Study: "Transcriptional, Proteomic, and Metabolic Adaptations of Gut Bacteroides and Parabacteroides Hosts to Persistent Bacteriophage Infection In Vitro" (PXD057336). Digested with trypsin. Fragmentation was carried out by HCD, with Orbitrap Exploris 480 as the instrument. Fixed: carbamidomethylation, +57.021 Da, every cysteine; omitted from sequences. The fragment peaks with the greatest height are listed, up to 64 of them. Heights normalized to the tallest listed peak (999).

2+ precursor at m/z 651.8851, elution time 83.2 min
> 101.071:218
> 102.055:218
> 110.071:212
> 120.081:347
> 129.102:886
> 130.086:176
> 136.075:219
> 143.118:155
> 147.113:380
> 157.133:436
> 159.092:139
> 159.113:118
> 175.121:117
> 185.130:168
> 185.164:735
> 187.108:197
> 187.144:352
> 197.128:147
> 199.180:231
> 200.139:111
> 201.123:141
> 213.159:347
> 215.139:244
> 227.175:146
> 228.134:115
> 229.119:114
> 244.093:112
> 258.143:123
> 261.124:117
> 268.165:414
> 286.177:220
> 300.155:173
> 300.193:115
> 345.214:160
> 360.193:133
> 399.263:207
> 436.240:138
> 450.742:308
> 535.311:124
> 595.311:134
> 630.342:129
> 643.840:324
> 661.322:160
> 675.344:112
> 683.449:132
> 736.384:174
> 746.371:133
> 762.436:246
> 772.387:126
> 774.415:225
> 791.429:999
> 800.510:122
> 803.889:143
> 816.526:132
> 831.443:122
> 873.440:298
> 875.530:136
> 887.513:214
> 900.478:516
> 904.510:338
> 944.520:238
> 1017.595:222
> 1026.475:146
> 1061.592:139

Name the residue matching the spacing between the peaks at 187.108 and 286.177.
The step is 99.069; valine (V) has residue mass 99.068 and matches it.

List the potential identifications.
VSVIIPVYGVEK
Match confidence: 0.99

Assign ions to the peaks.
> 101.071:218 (?)
> 102.055:218 (immonium E)
> 110.071:212 (?)
> 120.081:347 (?)
> 129.102:886 (y1-H2O)
> 130.086:176 (y1-NH3)
> 136.075:219 (immonium Y)
> 143.118:155 (?)
> 147.113:380 (y1)
> 157.133:436 (?)
> 159.092:139 (?)
> 159.113:118 (a2)
> 175.121:117 (?)
> 185.130:168 (?)
> 185.164:735 (?)
> 187.108:197 (b2)
> 187.144:352 (?)
> 197.128:147 (?)
> 199.180:231 (?)
> 200.139:111 (?)
> 201.123:141 (?)
> 213.159:347 (?)
> 215.139:244 (?)
> 227.175:146 (?)
> 228.134:115 (?)
> 229.119:114 (?)
> 244.093:112 (?)
> 258.143:123 (y2-H2O)
> 261.124:117 (?)
> 268.165:414 (b3-H2O)
> 286.177:220 (b3)
> 300.155:173 (?)
> 300.193:115 (internal-SVI)
> 345.214:160 (?)
> 360.193:133 (internal-PVY)
> 399.263:207 (b4)
> 436.240:138 (?)
> 450.742:308 (?)
> 535.311:124 (?)
> 595.311:134 (y5)
> 630.342:129 (?)
> 643.840:324 (?)
> 661.322:160 (?)
> 675.344:112 (?)
> 683.449:132 (?)
> 736.384:174 (?)
> 746.371:133 (?)
> 762.436:246 (?)
> 772.387:126 (?)
> 774.415:225 (y7-NH3)
> 791.429:999 (y7)
> 800.510:122 (?)
> 803.889:143 (?)
> 816.526:132 (?)
> 831.443:122 (?)
> 873.440:298 (?)
> 875.530:136 (?)
> 887.513:214 (?)
> 900.478:516 (?)
> 904.510:338 (y8)
> 944.520:238 (?)
> 1017.595:222 (y9)
> 1026.475:146 (?)
> 1061.592:139 (?)